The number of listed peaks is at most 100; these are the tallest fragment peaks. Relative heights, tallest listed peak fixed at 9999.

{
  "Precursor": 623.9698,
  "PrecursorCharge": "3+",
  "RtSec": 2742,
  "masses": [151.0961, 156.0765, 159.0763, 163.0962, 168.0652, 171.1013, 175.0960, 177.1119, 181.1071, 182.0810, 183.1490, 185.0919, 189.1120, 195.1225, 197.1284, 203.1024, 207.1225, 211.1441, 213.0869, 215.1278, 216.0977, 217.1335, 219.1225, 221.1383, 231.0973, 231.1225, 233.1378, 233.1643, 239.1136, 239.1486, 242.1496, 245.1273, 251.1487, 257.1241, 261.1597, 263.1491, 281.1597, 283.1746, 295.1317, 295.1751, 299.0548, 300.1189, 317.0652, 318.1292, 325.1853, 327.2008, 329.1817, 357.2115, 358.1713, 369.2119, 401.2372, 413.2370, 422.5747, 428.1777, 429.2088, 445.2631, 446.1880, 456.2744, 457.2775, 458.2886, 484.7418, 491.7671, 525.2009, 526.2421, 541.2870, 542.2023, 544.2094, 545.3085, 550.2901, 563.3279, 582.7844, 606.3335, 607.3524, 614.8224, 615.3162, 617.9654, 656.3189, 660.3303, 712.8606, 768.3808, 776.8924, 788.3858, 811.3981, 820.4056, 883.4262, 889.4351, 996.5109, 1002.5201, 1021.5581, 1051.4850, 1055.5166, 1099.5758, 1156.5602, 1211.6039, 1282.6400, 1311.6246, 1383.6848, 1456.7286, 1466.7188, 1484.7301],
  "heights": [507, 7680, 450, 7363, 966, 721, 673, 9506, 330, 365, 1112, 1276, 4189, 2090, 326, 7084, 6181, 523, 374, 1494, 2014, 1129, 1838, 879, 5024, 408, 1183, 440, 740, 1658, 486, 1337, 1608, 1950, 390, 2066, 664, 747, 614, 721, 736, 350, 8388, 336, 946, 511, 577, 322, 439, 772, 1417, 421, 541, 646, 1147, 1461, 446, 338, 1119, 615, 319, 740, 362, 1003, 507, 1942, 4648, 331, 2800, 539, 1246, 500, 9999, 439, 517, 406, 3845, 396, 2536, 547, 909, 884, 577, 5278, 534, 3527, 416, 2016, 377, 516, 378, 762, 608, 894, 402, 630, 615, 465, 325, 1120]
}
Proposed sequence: TESQIFISRTYDATTH
P(correct): 0.99
PTMs: none
Formula: C81H124N22O29
Mass error: -1.5 ppm
Bonds covered: 10 of 15
Measured neutral mass: 1868.888 Da
Ions assigned: 156.08 [y1], 203.10 [a2], 213.09 [b2-H2O], 231.10 [b2], 239.11 [y2-H2O], 257.12 [y2], 300.12 [b3-H2O], 318.13 [b3], 329.18 [internal SQI], 358.17 [y3], 428.18 [b4-H2O], 429.21 [y4], 446.19 [b4], 526.24 [y9++], 582.78 [y10++], 617.97 [p-H2O+++], 656.32 [y11++], 712.86 [y12++], 768.38 [y13-NH3++], 776.89 [y13++], 811.40 [y14-H2O++], 820.41 [y14++], 889.44 [b8-NH3], 1051.49 [y9], 1311.62 [y11]

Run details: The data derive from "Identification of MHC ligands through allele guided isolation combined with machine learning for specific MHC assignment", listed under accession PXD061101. Sampled organism(s): Homo sapiens. Conditions of this sample: strain: LP-1; material: cell line MHC class I immunopeptides; extract: 35% acetonitrile C18 elution. Data were acquired on peptides that had not been treated with a protease. Instrument = Q Exactive; fragmentation = HCD.